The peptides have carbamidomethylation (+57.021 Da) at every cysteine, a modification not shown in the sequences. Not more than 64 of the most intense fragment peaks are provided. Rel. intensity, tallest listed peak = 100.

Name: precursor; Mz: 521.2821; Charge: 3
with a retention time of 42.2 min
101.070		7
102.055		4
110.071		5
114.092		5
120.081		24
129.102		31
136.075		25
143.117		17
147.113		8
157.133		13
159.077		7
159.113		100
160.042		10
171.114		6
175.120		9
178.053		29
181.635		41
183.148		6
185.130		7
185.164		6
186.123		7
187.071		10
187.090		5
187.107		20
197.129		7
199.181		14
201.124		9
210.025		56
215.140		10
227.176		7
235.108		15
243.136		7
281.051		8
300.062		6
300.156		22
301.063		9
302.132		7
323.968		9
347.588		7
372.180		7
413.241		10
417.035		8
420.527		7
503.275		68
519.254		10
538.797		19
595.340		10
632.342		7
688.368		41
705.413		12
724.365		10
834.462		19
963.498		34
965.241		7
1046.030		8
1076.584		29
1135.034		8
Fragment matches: 147.113: y1 +K | 705.413: y6 | 834.462: y7 +E | 963.498: y8 +E | 1076.584: y9 +L | 538.797: y9^2 | 595.340: y10^2 +I | 688.368: y12^2 +DA | 187.107: b2 +SV | 302.132: b3 +D | 129.102: y1-H2O | 159.113: a2 | 300.156: DAI internal | 413.241: DAIL internal | 102.055: immonium E
Candidate: SVDAILEESTEKLK (prob. 99%)
Mods: none
Calculated mass: 1560.8247 Da
Precursor error: -0.1 ppm
Matched intensity: 40%
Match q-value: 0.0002
Protein match: Ubiquitin carboxyl-terminal hydrolase 47 (Usp47, Q8BY87)
Organism: Mus musculus
Residues whose order the peaks leave open: S1-V2, S9-L13

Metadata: The biological material was derived from Mus musculus. The sample: material: keratinocytes; genotype: Cre-inducible TurboID-MAP3K1 transgenic. The sample was digested using trypsin. MS instrument: Orbitrap Eclipse | fragmentation: HCD.